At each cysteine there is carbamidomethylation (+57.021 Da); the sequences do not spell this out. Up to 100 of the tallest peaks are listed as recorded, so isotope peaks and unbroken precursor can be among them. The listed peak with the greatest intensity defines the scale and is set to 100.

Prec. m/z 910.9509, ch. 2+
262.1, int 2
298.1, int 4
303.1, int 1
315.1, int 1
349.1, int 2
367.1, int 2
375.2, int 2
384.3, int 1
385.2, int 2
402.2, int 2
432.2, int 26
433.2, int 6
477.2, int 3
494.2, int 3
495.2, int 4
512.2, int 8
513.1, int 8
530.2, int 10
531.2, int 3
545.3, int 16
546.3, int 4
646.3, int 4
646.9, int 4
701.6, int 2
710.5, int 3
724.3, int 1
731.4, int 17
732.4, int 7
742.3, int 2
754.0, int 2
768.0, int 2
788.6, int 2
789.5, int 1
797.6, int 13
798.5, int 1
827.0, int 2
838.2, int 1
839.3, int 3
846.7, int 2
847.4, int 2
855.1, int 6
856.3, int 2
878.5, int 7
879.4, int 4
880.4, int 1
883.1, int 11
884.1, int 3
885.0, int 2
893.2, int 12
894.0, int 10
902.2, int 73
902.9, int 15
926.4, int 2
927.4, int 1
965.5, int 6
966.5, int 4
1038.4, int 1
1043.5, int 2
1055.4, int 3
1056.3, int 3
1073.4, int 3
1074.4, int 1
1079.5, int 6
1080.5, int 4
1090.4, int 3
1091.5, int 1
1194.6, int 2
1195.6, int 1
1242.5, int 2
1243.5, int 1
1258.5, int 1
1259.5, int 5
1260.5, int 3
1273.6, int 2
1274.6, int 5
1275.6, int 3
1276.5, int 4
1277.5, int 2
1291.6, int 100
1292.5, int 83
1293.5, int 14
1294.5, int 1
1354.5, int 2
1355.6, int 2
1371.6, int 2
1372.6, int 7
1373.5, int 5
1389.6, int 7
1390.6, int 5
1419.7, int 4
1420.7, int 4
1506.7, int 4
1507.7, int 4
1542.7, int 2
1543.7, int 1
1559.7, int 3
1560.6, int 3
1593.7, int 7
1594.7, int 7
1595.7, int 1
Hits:
  QVSSQPDNSFWIGLSR	0.99
Chemical formula: C80H121N23O26
Calculated monoisotopic mass: 1819.8853 Da
What each peak is:
y2 262.1
y3 375.2
y4 432.2
y5 545.3
y6 731.4
y7 878.5
y8 965.5
y9 1079.5
y11 1291.6
y11(2+) 646.3
y12 1419.7
y13 1506.7
y14 1593.7
y14(2+) 797.6
b5 530.2
b10 1090.4
b11 1276.5
b12 1389.6
b14 1559.7
y11-17 1274.6
b3-17 298.1
b5-18 512.2
b5-17 513.1
b8-17 839.3
b9-17 926.4
b10-17 1073.4
b11-17 1259.5
b12-18 1371.6
b12-17 1372.6
precursor-18(2+) 902.2
y4+i 433.2
b5+i 531.2
y5+i 546.3
y6+i 732.4
y7+i 879.4
b9-17+i 927.4
y8+i 966.5
b10-17+i 1074.4
y9+i 1080.5
b10+i 1091.5
b11-17+i 1260.5
y11-17+i 1275.6
b11+i 1277.5
y11+i 1292.5
b12-17+i 1373.5
b12+i 1390.6
y12+i 1420.7
y13+i 1507.7
b14+i 1560.6
y14+i 1594.7

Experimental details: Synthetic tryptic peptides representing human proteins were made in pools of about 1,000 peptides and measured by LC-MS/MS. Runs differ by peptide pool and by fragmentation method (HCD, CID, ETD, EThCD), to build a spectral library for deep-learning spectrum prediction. Sample conditions: run type: standard; material: synthetic tryptic peptide pool. Instrument and fragmentation method: Orbitrap Fusion ETD, CID. Low-resolution MS/MS; allow 0.5 m/z on fragment masses. These are synthetic peptides, not a digest.